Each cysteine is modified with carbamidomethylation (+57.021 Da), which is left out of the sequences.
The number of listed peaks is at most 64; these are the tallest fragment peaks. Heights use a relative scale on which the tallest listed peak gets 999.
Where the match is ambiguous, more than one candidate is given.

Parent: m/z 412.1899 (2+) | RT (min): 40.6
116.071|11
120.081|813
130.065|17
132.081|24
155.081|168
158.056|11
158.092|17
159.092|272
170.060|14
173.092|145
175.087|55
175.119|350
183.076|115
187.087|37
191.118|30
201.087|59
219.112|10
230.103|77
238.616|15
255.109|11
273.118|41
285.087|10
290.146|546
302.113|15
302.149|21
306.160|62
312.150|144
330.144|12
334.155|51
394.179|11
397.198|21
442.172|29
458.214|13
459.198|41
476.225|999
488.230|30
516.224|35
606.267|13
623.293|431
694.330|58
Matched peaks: 120.081 imm(F) | 158.092 y1-NH3 | 159.092 imm(W) | 173.092 a2 | 175.119 y1 | 183.076 b2-H2O | 191.118 internal-AF-CO | 201.087 b2 | 219.112 internal-AF | 273.118 y2-NH3 | 290.146 y2 | 302.113 internal-WD | 306.160 internal-FW-CO | 312.150 y4^2 | 330.144 b3-H2O | 334.155 internal-FW | 458.214 y3-H2O | 459.198 y3-NH3 | 476.225 y3 | 516.224 b4-H2O | 606.267 y4-NH3 | 623.293 y4 | 694.330 y5
First choice: EAFWDR
Match confidence: 99%
Alternatives: n/a
PTMs: none; Share of listed intensity explained: 88%; Cleavages seen: 5 of 5; Protein match: Cyclin-dependent kinase 5 activator 1 (CDK5R1, Q15078); Position in protein: 255-260

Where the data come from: The sample is from Homo sapiens. Protein digestion was performed with trypsin. Fragmentation used: HCD.